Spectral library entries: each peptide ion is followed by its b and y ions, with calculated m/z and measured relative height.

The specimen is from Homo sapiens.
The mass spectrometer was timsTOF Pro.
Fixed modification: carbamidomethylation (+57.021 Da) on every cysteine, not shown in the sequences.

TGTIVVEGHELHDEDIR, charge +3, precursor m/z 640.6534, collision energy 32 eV
260.124|0.163 [b3]
288.203|0.877 [y2]
373.208|0.148 [b4]
392.683|0.214 [y6(2+)]
403.230|0.454 [y3]
449.225|0.505 [y7(2+)]
472.277|0.337 [b5]
512.259|0.235 [b10(2+)]
513.746|0.275 [y8(2+)]
532.273|0.627 [y4]
571.345|0.306 [b6]
582.276|0.408 [y9(2+)]
610.786|0.424 [y10(2+)]
647.299|0.194 [y5]
675.308|0.847 [y11(2+)]
724.842|0.985 [y12(2+)]
774.376|1.000 [y13(2+)]
784.358|0.128 [y6]
816.879|0.143 [b15(2+)]
830.918|0.112 [y14(2+)]
881.442|0.138 [y15(2+)]
897.442|0.235 [y7]
909.953|0.128 [y16(2+)]
1026.485|0.112 [y8]
1163.544|0.219 [y9]
1220.565|0.128 [y10]

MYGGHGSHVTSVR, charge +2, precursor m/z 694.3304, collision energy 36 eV
352.133|0.446 [b3]
361.219|1.000 [y3]
409.154|0.338 [b4]
462.267|0.581 [y4]
546.213|0.703 [b5]
561.336|0.514 [y5]
603.234|0.149 [b6]
690.266|0.743 [b7]
698.394|0.149 [y6]
785.426|0.162 [y7]
827.325|0.365 [b8]
842.448|0.878 [y8]
926.394|0.270 [b9]
1093.550|0.378 [y11]

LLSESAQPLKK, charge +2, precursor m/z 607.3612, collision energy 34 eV
275.208|0.329 [y2]
314.207|0.269 [b3]
388.292|0.402 [y3]
443.250|0.210 [b4]
485.345|0.904 [y4]
601.319|0.196 [b6]
613.403|0.260 [y5]
684.440|0.247 [y6]
729.378|0.160 [b7]
771.472|0.539 [y7]
900.515|0.251 [y8]
939.515|0.237 [b9]
987.547|1.000 [y9]
1100.631|0.046 [y10]

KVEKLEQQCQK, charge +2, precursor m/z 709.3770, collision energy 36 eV
435.202|0.167 [y3]
485.308|0.283 [b4]
563.261|0.383 [y4]
691.319|1.000 [y5]
727.435|0.933 [b6]
820.362|0.783 [y6]
855.493|0.183 [b7]
933.446|0.350 [y7]
1061.541|0.767 [y8]
1143.583|0.533 [b9]
1190.583|0.483 [y9]

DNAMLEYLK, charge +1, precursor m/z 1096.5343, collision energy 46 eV
230.077|1.000 [b2]
423.260|0.550 [y3]
432.155|0.167 [b4]
545.239|0.867 [b5]
552.303|0.467 [y4]
665.387|0.600 [y5]
674.281|0.817 [b6]
837.345|0.700 [b7]

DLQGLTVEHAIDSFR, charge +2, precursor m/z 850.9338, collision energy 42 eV
229.118|0.522 [b2]
322.187|0.275 [y2]
357.177|0.291 [b3]
409.219|0.264 [y3]
414.198|0.632 [b4]
524.246|0.357 [y4]
527.282|0.291 [b5]
628.330|0.148 [b6]
637.330|1.000 [y5]
708.367|0.330 [y6]
727.398|0.352 [b7]
845.426|0.472 [y7]
856.441|0.071 [b8]
974.469|0.275 [y8]
993.500|0.346 [b9]
1064.537|0.143 [b10]
1073.537|0.203 [y9]
1174.585|0.291 [y10]
1177.621|0.126 [b11]
1287.669|0.264 [y11]
1292.648|0.247 [b12]
1344.691|0.192 [y12]
1472.749|0.077 [y13]

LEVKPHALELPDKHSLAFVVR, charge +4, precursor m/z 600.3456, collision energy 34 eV
243.134|0.424 [b2]
352.708|0.364 [b6(2+)]
373.256|0.281 [y3]
388.227|0.472 [b7(2+)]
464.772|0.390 [y8(2+)]
509.290|0.576 [b9(2+)]
520.324|0.203 [y4]
528.819|0.255 [y9(2+)]
567.350|0.087 [b5]
591.361|0.498 [y5]
634.859|0.589 [y11(2+)]
691.401|0.125 [y12(2+)]
704.409|0.104 [b6]
704.445|0.255 [y6]
755.922|0.364 [y13(2+)]
775.446|0.208 [b7]
791.477|1.000 [y7]
812.464|0.303 [y14(2+)]
847.965|0.346 [b15(2+)]
847.983|0.377 [y15(2+)]
888.530|0.225 [b8]
904.507|0.043 [b16(2+)]
916.513|0.134 [y16(2+)]
928.536|0.043 [y8]
965.039|0.532 [y17(2+)]
1017.573|0.377 [b9]
1029.086|0.199 [y18(2+)]
1056.631|0.056 [y9]
1268.711|0.108 [y11]

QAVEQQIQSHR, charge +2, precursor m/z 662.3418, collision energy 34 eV
299.171|0.853 [b3]
312.178|0.529 [y2]
399.210|1.000 [y3]
428.214|0.368 [b4]
527.268|0.926 [y4]
556.273|0.309 [b5]
640.353|0.868 [y5]
684.331|0.147 [b6]
768.411|0.544 [y6]
797.415|0.353 [b7]
896.470|0.368 [y7]
1012.506|0.985 [b9]
1025.512|0.647 [y8]
1124.581|0.353 [y9]

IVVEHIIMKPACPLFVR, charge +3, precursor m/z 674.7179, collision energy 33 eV
213.160|0.517 [b2]
274.187|0.117 [y2]
312.228|0.294 [b3]
316.200|0.144 [y5(2+)]
346.211|0.283 [b6(2+)]
421.256|0.344 [y3]
441.271|0.267 [b4]
480.260|1.000 [y8(2+)]
534.340|0.067 [y4]
544.308|0.122 [y9(2+)]
578.330|0.878 [b5]
580.847|0.306 [b10(2+)]
609.828|0.056 [y10(2+)]
616.365|0.456 [b11(2+)]
631.393|0.989 [y5]
666.370|0.483 [y11(2+)]
691.414|0.789 [b6]
696.381|0.272 [b12(2+)]
722.912|0.328 [y12(2+)]
791.423|0.422 [y6]
791.441|0.289 [y13(2+)]
801.449|0.172 [b14(2+)]
804.498|0.544 [b7]
855.963|0.450 [y14(2+)]
862.460|0.461 [y7]
905.497|0.367 [y15(2+)]
935.538|0.061 [b8]
955.031|0.133 [y16(2+)]
959.513|0.667 [y8]
1063.633|0.156 [b9]
1087.608|0.067 [y9]
1218.649|0.111 [y10]
1231.723|0.056 [b11]
1444.817|0.228 [y12]

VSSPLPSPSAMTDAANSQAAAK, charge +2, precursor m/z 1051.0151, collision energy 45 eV
668.361|1.000 [b7]
689.358|0.186 [y7]
760.395|0.220 [y8]
852.446|0.627 [b9]
1520.701|0.186 [y16]

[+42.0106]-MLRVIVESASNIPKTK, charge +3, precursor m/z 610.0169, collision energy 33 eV
287.142|0.537 [b2]
328.202|0.927 [b5(2+)]
376.255|0.146 [y3]
443.243|0.268 [b3]
473.308|0.878 [y4]
485.773|0.805 [b8(2+)]
542.312|0.805 [b4]
564.808|0.927 [b10(2+)]
586.392|1.000 [y5]
655.396|0.476 [b5]
678.371|0.573 [b12(2+)]
700.435|0.256 [y6]
754.464|0.817 [b6]
771.454|0.646 [y14(2+)]
787.467|0.329 [y7]
841.469|0.878 [b15(2+)]
858.504|0.244 [y8]
883.507|0.293 [b7]
945.536|0.622 [y9]
1074.579|0.122 [y10]
1242.651|0.281 [b11]

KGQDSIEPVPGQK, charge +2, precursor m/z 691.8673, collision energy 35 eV
275.171|0.154 [y2]
314.182|0.116 [b3]
332.193|0.154 [y3]
429.209|0.262 [b4]
429.246|1.000 [y4]
516.241|0.138 [b5]
528.314|0.084 [y5]
625.367|0.086 [y6]
629.325|0.068 [b6]
754.409|0.089 [y7]
758.368|0.303 [b7]
855.421|0.141 [b8]
867.493|0.057 [y8]
954.489|0.162 [b9]
954.525|0.068 [y9]
1051.542|0.059 [b10]
1069.552|0.084 [y10]
1108.563|0.122 [b11]
1236.622|0.065 [b12]
1254.632|0.030 [y12]

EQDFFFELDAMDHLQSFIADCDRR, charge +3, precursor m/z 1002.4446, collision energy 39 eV
258.108|0.545 [b2]
303.642|0.636 [y4(2+)]
331.220|0.283 [y2]
373.135|0.283 [b3]
520.204|1.000 [b4]
606.278|0.263 [y4]
634.296|0.646 [y10(2+)]
667.272|0.222 [b5]
690.838|0.354 [y11(2+)]
759.368|0.374 [y12(2+)]
814.341|0.879 [b6]
816.881|0.374 [y13(2+)]
882.401|0.111 [y14(2+)]
917.920|0.758 [y15(2+)]
943.383|0.101 [b7]
975.433|0.434 [y16(2+)]
1031.975|0.424 [y17(2+)]
1056.467|0.101 [b8]
1096.497|0.101 [y18(2+)]
1170.031|0.545 [y19(2+)]
1171.494|0.202 [b9]
1200.528|0.748 [b20(2+)]
1242.531|0.748 [b10]
1243.565|0.293 [y20(2+)]
1317.099|0.111 [y21(2+)]
1374.613|0.111 [y22(2+)]